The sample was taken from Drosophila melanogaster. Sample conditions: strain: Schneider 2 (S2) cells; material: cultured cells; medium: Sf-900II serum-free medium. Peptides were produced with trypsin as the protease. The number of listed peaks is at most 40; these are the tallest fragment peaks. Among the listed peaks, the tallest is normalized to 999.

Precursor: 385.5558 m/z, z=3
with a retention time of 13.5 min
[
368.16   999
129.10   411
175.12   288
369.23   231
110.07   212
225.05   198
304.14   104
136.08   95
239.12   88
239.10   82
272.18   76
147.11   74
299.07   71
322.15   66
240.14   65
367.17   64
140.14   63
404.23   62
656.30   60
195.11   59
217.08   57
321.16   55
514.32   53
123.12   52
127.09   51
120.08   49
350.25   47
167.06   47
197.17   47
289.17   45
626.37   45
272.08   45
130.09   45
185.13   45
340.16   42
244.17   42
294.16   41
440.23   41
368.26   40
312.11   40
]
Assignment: KLATDEKPPR, very likely
Error: +0.0 ppm | Intensity explained: 16% | Cleavages seen: 4 of 9 | Observed mass: 1153.646 Da | Residues the ladder does not order: K1-D5, E6-K7
Fragment matches: 175.12 (y1); 272.18 (y2); 321.16 (b6-NH3 2+); 369.23 (y3); 626.37 (y5)